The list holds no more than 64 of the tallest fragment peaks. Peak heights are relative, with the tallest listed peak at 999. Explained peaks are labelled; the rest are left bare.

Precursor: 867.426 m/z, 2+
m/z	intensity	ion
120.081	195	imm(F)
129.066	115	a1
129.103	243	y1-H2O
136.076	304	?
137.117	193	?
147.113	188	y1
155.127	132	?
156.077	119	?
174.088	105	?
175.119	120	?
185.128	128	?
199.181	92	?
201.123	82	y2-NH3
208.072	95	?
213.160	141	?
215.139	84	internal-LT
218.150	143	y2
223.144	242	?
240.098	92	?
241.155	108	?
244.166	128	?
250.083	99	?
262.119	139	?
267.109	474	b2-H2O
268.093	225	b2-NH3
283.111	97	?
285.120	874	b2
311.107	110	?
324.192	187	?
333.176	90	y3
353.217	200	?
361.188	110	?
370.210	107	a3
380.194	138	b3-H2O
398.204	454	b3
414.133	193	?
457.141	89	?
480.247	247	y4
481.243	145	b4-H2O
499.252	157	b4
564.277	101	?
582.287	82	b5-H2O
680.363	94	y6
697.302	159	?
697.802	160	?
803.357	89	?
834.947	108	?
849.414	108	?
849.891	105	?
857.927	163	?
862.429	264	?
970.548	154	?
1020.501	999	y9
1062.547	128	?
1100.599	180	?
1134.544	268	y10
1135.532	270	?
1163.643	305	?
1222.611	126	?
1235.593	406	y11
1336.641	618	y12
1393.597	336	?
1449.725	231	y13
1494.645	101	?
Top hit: [+42.0106]-NQLTTNPENTVFDAK, favoured, 75%
Neutral mass: 1732.837 Da

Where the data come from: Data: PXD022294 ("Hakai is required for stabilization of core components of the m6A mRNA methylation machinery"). Source species: Drosophila melanogaster. Sample details: strain: S2R+; material: cells; silac mix: Hakai knockdown (heavy) vs lacZ control knockdown (light), forward. Peptides were produced with trypsin as the protease. Fragmentation: HCD; instrument: Q Exactive Plus.